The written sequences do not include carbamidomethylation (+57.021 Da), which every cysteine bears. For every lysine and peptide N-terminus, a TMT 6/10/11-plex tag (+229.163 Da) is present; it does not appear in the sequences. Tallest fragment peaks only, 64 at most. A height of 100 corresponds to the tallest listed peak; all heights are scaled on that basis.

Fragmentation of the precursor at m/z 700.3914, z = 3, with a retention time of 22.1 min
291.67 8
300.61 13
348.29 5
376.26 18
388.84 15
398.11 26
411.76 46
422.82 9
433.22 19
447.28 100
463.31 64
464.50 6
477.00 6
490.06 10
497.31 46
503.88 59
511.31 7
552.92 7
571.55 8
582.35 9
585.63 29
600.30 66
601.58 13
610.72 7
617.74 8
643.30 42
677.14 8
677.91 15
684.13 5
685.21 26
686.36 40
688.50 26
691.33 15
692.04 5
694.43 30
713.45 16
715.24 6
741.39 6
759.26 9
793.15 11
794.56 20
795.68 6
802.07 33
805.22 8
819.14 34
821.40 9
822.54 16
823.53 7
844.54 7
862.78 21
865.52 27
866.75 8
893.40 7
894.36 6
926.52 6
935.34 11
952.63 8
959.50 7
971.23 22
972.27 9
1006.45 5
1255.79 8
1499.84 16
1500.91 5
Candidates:
* PAVPTVASSTDMLHSK [0.99]
PTMs: only the fixed ones | Chemical formula: C86[13C]8H157N21[15N]2O28S | Calculated monoisotopic mass: 2098.1498 Da | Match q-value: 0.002 | From protein: Cytoskeleton-associated protein 5 (CKAP5, Q14008) | Residues: 1966-1981 | Observed mass: 2098.152 Da | Stretches of unproven order: P1-V3, P4-V6, S9-T10
Peak identities: 300.61 y3++; 376.26 y1; 422.82 y5++; 433.22 b7++; 463.31 y2; 464.50 y2 13C; 477.00 b8++; 497.31 b3; 511.31 b9-H2O++; 582.35 y3-H2O; 600.30 y3; 617.74 y9++; 713.45 y4; 741.39 b13-H2O++; 793.15 y13-H2O++; 794.56 b6; 795.68 b6 13C; 802.07 y13++; 819.14 b14++; 844.54 y5; 862.78 b15++; 865.52 b7; 952.63 b8; 959.50 y6; 1255.79 b11; 1499.84 b13; 1500.91 b13 13C

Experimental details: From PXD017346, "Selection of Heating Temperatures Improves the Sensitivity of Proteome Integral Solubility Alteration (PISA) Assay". organism=Homo sapiens. Digestion of the proteins employed trypsin. Instrument: Orbitrap Fusion; fragmentation: CID. Fragments were measured at unit resolution, so match them within 0.5 m/z.